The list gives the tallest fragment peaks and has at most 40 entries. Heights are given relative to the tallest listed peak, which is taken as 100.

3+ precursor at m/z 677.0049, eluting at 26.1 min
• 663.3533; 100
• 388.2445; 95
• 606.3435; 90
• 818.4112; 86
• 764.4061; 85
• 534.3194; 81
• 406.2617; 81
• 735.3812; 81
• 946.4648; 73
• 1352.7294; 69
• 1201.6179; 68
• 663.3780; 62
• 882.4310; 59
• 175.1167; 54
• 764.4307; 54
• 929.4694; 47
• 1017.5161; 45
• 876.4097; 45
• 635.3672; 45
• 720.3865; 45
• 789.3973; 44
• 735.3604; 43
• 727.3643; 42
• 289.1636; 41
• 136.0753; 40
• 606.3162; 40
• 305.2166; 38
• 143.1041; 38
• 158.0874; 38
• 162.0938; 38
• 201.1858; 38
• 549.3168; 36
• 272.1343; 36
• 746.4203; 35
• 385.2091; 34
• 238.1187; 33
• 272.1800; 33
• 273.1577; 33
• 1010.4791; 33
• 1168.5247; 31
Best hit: [iTRAQ8plex]-TQETPSAQM[Oxidation]EGFLNR (confidence 99%)
Elemental formula: C78[13C]7H137N24[15N]O30S
Precursor error: +2.0 ppm
Explained intensity: 43%
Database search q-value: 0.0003
Taxon: Felis catus
Fragment ions:
• 663.3533; 100 = b3
• 388.2445; 95 = ?
• 606.3435; 90 = y5
• 818.4112; 86 = ?
• 764.4061; 85 = b4
• 534.3194; 81 = b2
• 406.2617; 81 = b1
• 735.3812; 81 = y6
• 946.4648; 73 = ?
• 1352.7294; 69 = ?
• 1201.6179; 68 = ?
• 663.3780; 62 = ?
• 882.4310; 59 = y7
• 175.1167; 54 = y1
• 764.4307; 54 = ?
• 929.4694; 47 = ?
• 1017.5161; 45 = y9-CH4SO
• 876.4097; 45 = ?
• 635.3672; 45 = a3
• 720.3865; 45 = ?
• 789.3973; 44 = ?
• 735.3604; 43 = ?
• 727.3643; 42 = ?
• 289.1636; 41 = y2
• 136.0753; 40 = ?
• 606.3162; 40 = ?
• 305.2166; 38 = ?
• 143.1041; 38 = ?
• 158.0874; 38 = ?
• 162.0938; 38 = ?
• 201.1858; 38 = ?
• 549.3168; 36 = y4
• 272.1343; 36 = y2-NH3
• 746.4203; 35 = ?
• 385.2091; 34 = ?
• 238.1187; 33 = ?
• 272.1800; 33 = ?
• 273.1577; 33 = ?
• 1010.4791; 33 = y8
• 1168.5247; 31 = y10

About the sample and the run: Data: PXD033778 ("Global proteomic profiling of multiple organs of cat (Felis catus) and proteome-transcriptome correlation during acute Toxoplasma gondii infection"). organism=Felis catus. Conditions of this sample: time: 7 days post-infection. enzyme=trypsin. Measurements were performed with TripleTOF 5600 as the instrument.